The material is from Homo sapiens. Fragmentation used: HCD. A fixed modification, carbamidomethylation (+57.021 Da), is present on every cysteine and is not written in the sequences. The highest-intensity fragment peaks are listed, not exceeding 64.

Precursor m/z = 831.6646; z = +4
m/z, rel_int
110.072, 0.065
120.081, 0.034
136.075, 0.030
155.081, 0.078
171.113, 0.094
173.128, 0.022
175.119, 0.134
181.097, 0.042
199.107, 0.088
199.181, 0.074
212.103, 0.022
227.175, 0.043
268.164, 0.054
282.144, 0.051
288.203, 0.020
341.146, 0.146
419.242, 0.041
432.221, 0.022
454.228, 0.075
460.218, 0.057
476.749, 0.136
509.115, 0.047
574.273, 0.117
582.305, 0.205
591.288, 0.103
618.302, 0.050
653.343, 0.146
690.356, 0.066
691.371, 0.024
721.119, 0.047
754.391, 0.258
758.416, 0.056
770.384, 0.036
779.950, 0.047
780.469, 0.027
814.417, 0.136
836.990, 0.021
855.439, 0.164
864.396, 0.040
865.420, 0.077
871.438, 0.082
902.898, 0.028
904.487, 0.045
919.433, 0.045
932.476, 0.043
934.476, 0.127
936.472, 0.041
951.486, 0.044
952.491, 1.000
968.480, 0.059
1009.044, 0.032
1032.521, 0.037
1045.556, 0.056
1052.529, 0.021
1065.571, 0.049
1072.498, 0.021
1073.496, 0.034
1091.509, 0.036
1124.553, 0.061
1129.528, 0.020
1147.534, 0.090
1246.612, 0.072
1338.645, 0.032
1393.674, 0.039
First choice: [Acetyl]-LEEVSDEGIVAMATARCSAILLPTTAYMLR (90%)
Modified residues: acetylation on the N-terminus; Elemental formula: C143H239N37O47S3; Calculated monoisotopic mass: 3322.6611 Da; Backbone bonds with an ion: 9 of 29; Protein match: Probable imidazolonepropionase (AMDHD1, Q96NU7); Protein positions: 284-313; Species: Homo sapiens; Stretches of unproven order: L1-L21
Explained peaks:
y(8): 952.491
y(6): 754.391
y(4): 582.305
y(7): 855.439
y(5): 653.343
y(8)++: 476.749
y(1): 175.119
y(8)-H2O: 934.476
internal-GI: 171.113
internal-PT: 199.107
internal-IL-CO: 199.181
y(9): 1065.571
internal-IL: 227.175
internal-PT-H2O: 181.097
y(3): 419.242
immonium Y: 136.075
y(2): 288.203